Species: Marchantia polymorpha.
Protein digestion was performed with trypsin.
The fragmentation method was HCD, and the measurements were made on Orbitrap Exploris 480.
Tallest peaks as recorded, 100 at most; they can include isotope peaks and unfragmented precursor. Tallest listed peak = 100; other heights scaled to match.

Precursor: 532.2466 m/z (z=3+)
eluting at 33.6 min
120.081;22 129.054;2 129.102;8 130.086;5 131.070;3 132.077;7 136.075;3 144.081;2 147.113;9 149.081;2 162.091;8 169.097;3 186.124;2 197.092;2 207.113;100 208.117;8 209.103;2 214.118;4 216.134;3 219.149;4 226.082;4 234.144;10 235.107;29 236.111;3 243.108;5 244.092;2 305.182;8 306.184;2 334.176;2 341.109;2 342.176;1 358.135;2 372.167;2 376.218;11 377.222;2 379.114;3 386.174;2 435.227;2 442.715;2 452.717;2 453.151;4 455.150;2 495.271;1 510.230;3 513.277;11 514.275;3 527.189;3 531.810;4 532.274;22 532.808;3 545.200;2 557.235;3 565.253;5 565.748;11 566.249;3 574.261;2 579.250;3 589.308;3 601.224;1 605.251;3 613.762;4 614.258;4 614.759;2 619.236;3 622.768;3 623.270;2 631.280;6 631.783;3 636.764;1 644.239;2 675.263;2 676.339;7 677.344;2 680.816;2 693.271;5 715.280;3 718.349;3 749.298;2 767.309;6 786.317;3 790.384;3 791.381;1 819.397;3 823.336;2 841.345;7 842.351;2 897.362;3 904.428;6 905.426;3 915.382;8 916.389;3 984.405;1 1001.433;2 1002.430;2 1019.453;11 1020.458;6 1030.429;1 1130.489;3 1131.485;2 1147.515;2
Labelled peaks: 120.081 (immonium F), 129.102 (y(1)-H2O), 130.086 (y(1)-NH3), 136.075 (immonium Y), 147.113 (y(1)), 186.124 (internal VN-CO), 207.113 (a(2)), 208.117 (a(2) M+1), 209.103 (internal HA), 214.118 (internal VN), 216.134 (y(2)-H2O), 234.144 (y(2)), 235.107 (b(2)), 236.111 (b(2) M+1), 243.108 (internal NQ), 244.092 (internal QD), 305.182 (y(3)), 306.184 (y(3) M+1), 334.176 (b(3)), 342.176 (internal VNQ), 358.135 (internal NQD), 372.167 (internal YHA), 376.218 (y(4)), 377.222 (y(4) M+1), 452.717 (y(8) 2+), 495.271 (y(5)-H2O), 510.230 (y(9) 2+), 513.277 (y(5)), 565.253 (y(10)-H2O 2+), 565.748 (y(10)-NH3 2+), 566.249 (y(10)-NH3 2+ M+1), 574.261 (y(10) 2+), 622.768 (y(11)-NH3 2+), 623.270 (y(11)-NH3 2+ M+1), 631.280 (y(11) 2+), 631.783 (y(11) 2+ M+1), 676.339 (y(6)), 677.344 (y(6) M+1), 680.816 (y(12) 2+), 790.384 (y(7)), 791.381 (y(7) M+1), 904.428 (y(8)), 905.426 (y(8) M+1), 1002.430 (y(9)-NH3), 1019.453 (y(9)), 1020.458 (y(9) M+1), 1130.489 (y(10)-NH3), 1131.485 (y(10)-NH3 M+1), 1147.515 (y(10))
Match: SFVNQDNNYHAASK
Confidence in the match: 99%
Also possible: none close
Mods: none; Molecular formula: C68H99N21O24; Share of listed intensity explained: 66%; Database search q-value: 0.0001; Protein: Aminotransferase class V domain-containing protein (AXG93_2396s1050, A0A176VD07); Residues whose order the peaks leave open: S1-F2